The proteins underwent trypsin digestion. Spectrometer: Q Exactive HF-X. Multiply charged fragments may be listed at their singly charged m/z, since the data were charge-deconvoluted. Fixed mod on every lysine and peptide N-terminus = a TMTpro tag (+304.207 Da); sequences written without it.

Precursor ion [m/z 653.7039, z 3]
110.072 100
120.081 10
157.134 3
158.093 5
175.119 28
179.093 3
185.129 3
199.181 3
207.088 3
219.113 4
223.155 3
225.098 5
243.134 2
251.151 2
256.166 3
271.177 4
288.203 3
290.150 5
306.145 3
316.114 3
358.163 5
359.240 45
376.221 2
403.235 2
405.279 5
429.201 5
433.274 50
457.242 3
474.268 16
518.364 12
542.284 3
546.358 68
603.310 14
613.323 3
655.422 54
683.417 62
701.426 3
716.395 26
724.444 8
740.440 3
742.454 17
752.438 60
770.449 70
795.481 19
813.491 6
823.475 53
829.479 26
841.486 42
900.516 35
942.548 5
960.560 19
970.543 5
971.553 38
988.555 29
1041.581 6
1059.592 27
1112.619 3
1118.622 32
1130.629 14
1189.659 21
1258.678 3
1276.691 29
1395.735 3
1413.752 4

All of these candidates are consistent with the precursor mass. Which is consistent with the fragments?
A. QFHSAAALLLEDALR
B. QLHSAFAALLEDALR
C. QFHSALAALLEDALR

Answer: B (QLHSAFAALLEDALR).

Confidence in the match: 0.99
Fragment ions: immonium H at 110.07; b4 at 770.45; b2 at 546.36; b3 at 683.42; b4-H2O at 752.44; a3 at 655.42; b5-H2O at 823.48; b1 at 433.27; y3 at 359.24; b5 at 841.49; y9 at 971.55; y8 at 900.52; y10 at 1118.62; y12 at 1276.69; b6 at 988.56; y1 at 175.12; b7 at 1059.59; y6 at 716.40; y7 at 829.48; y11 at 1189.66; a6 at 960.56; a4 at 742.45; y4 at 474.27; y5 at 603.31; b8 at 1130.63; a2 at 518.36; immonium F at 120.08; a5 at 813.49; b7-H2O at 1041.58; b6-H2O at 970.54; AFA internal at 290.15; HS internal at 225.10; LED internal at 358.16; LEDA internal at 429.20; a1 at 405.28; y1-NH3 at 158.09; y2-NH3 at 271.18; AF internal at 219.11; y13 at 1413.75; AL internal at 185.13; b8-H2O at 1112.62; AAL internal at 256.17; y2 at 288.20; HS-H2O internal at 207.09; AL-CO internal at 157.13; y4-NH3 at 457.24; LH-CO internal at 223.16; y13-H2O at 1395.74; EDA internal at 316.11; y12-H2O at 1258.68; SAF internal at 306.15; LE internal at 243.13; FAAL internal at 403.24; LH internal at 251.15